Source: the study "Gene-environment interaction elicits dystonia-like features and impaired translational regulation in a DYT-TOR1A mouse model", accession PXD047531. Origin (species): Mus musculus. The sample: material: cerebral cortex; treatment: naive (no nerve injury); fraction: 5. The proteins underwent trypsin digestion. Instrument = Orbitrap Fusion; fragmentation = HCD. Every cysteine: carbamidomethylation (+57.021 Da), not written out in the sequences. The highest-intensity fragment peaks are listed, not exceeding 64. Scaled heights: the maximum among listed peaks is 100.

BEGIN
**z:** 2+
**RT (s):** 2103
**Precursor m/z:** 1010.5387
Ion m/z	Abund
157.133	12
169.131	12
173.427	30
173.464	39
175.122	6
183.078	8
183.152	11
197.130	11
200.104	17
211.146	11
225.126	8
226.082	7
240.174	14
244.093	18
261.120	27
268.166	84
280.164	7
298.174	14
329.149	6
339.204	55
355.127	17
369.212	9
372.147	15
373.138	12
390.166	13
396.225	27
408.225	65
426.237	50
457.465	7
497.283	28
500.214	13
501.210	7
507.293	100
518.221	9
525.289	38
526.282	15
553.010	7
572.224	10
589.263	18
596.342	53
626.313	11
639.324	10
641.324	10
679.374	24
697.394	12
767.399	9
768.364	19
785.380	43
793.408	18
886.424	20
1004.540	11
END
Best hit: [Delta:H(2)C(2)]-IQASVATNPIITPVAQENQ (probable, 90%)
Modified residues: an acetaldehyde adduct on the N-terminus | Precursor mass error: -0.4 ppm | Intensity explained: 74% | Bond coverage: 11 of 18 | From protein: Apolipoprotein E (Apoe, P08226) | Residues: 293-311 | Species: Mus musculus | Precursor neutral mass: 2019.063 Da | Order not shown by the fragments: I1-Q2, V5-A6, N8-I11, P13-V14, N18-Q19
Peaks accounted for:
261.12,y2 +NQ
390.17,y3 +E
518.22,y4 +Q
589.26,y5 +A
785.38,y7 +PV
886.42,y8 +T
268.17,b2 +[Delta:H(2)C(2)]-IQ
339.20,b3 +A
426.24,b4 +S
596.34,b6 +VA
697.39,b7 +T
244.09,y2-17
372.15,y3-18
373.14,y3-17
500.21,y4-18
572.22,y5-17
768.36,y7-17
408.23,b4-18
507.29,b5-18
679.37,b7-18
793.41,b8-18
1004.54,b10-17
240.17,a2
183.15,internal PI-28
197.13,internal PV
200.10,internal QA
211.15,internal PI
298.17,internal TPV
329.15,internal AQE
369.21,internal TPVA
396.23,internal PVAQ